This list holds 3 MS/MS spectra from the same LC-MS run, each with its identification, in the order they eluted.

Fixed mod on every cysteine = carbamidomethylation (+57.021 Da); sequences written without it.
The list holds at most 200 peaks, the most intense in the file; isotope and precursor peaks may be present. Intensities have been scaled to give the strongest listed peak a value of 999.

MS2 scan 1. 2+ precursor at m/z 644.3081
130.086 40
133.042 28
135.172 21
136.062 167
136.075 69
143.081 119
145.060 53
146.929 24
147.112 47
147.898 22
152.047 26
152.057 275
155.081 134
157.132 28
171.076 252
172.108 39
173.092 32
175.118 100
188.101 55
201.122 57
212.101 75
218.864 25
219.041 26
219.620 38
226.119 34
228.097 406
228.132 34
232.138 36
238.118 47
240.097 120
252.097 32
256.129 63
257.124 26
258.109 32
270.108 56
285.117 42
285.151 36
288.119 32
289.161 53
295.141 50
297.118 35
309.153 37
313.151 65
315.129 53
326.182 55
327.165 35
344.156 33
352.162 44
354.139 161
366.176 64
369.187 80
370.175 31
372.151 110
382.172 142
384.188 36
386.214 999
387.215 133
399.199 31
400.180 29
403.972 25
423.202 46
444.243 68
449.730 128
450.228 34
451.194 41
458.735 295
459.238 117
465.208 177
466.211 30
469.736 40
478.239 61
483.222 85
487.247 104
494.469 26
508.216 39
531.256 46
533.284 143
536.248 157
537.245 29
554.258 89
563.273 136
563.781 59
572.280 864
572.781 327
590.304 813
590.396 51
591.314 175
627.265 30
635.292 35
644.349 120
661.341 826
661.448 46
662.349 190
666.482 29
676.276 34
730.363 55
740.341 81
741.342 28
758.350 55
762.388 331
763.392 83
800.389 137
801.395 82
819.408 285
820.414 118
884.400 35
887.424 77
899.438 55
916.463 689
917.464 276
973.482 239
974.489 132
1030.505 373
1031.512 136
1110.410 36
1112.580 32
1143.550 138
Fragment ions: y1 (175.118); y2 (232.138); y3 (289.161); y4 (386.214); y5 (533.284); y6 (590.304); y7 (661.341); y8 (762.388); y9 (819.408); y10 (916.463); y10 2+ (458.735); y11 (973.482); y11 2+ (487.247); y12 (1030.505); y13 (1143.550); y13 2+ (572.280); b2 (145.060); b3 (258.109); b4 (315.129); b5 (372.151); y4-NH3 (369.187); y10-NH3 (899.438); y10-H2O 2+ (449.730); y11-H2O 2+ (478.239); y13-H2O 2+ (563.273); b3-H2O (240.097); b4-H2O (297.118); b5-H2O (354.139); b6-H2O (451.194); b7-H2O (508.216); a5 (344.156); int. P(ox)G-CO (143.081); int. GP (155.081); int. P(ox)G (171.076); int. TA (173.092); int. GGP (212.101); int. P(ox)GG (228.097); int. PGT-H2O (238.118); int. PGT (256.129); int. GPGT (313.151); int. PGTA (327.165); int. P(ox)GGPG (382.172); int. PGTAG (384.188); int. P(ox)GGPGT (483.222); int. PGTAGF (531.256); y4 M+1 (387.215); y10-H2O 2+ M+1 (450.228); y10 2+ M+1 (459.238); y13 2+ M+1 (572.781); y7 M+1 (662.349); y8 M+1 (763.392); y9 M+1 (820.414); y10 M+1 (917.464); y11 M+1 (974.489); y12 M+1 (1031.512)
What it could be: {"GSP(ox)GGPGTAGFPGGR": "90%"}
Modified residues: oxidation on P3
Chemical formula: C54H82N18O19
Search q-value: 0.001

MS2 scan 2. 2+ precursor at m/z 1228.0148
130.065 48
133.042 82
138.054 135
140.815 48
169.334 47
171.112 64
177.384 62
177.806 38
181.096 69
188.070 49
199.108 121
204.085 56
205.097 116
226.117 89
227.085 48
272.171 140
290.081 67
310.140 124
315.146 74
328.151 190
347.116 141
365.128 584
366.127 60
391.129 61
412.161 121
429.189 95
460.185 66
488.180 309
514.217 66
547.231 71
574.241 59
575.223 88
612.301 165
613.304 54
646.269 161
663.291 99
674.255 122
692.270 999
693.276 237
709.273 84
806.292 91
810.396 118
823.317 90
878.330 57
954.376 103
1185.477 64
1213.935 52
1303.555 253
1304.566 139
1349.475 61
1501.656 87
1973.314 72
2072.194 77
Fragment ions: y1 (205.097); y2 (365.128); y5 (692.270); y7 (878.330); y11 (1303.555); y13 (1501.656); b2 (315.146); b3 (429.189); b5 (663.291); b6 (823.317); y2-H2O (347.116); y5-H2O (674.255); b3-NH3 (412.161); b4-H2O (574.241); b4-NH3 (575.223); b5-NH3 (646.269); b6-NH3 (806.292); int. LG (171.112); int. PT-H2O (181.096); int. PT (199.108); int. PQ (226.117); int. EC (290.081); int. EPT-H2O (310.140); int. EPT (328.151); int. TEC (391.129); int. PTEC (488.180); int. PQSLGE (612.301); Imm-C(cam) (133.042); int. PQSLGE M+1 (613.304); y5 M+1 (693.276); y11 M+1 (1304.566)
What it could be: {"QWNYACMPTPQSLGEPTECW": "99%"}
Modified residues: only the fixed ones
Chemical formula: C107H151N27O34S3
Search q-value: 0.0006

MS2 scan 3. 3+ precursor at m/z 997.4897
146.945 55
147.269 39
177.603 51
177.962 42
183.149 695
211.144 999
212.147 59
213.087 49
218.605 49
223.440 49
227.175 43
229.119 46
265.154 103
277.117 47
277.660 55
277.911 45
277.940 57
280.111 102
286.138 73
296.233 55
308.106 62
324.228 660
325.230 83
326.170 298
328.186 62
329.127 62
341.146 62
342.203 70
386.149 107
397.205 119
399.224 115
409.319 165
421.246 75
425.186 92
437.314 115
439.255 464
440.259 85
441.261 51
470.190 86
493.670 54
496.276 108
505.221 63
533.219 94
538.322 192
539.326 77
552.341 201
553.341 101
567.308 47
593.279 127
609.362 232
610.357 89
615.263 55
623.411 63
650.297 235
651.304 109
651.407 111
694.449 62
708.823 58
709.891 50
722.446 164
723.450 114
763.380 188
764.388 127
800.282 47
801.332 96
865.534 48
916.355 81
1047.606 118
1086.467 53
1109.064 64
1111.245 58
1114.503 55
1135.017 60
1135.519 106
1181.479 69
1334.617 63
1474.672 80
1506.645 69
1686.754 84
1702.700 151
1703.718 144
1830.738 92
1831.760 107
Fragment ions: y2 (265.154); y3 (425.186); y5 (593.279); y6 (650.297); y7 (763.380); y8 (916.355); y10 (1086.467); y15 (1702.700); b2 (211.144); b3 (324.228); b4 (437.314); b5 (552.341); b6 (651.407); b7 (722.446); b10 (1047.606); a2 (183.149); a3 (296.233); a4 (409.319); a6 (623.411); a7 (694.449); int. PD (213.087); int. II (227.175); int. ID (229.119); int. EF (277.117); int. CF-CO (280.111); int. DVA (286.138); int. CF (308.106); int. PLD (326.170); int. IDV (328.186); int. PAC (329.127); int. PDQ (341.146); int. IID (342.203); int. GPAC (386.149); int. APLD (397.205); int. IDVA (399.224); int. PIID (439.255); int. PDQE (470.190); int. PLDIG (496.276); int. PIIDV (538.322); int. PIIDVA (609.362); b2 M+1 (212.147); b3 M+1 (325.230); int. PIID M+1 (440.259); int. PIID M+2 (441.261); int. PIIDV M+1 (539.326); b5 M+1 (553.341); y6 M+1 (651.304); b7 M+1 (723.450); y7 M+1 (764.388)
What it could be: {"LPIIDVAPLDIGAPDQEFGLDIGPACFV, carrying a calcium ion in place of two protons (+37.947 Da) at an undetermined site": "90%"}

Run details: Organism: Mus musculus. Proteins were subjected to digestion with trypsin. Fragmentation was carried out by HCD, with Q Exactive as the instrument.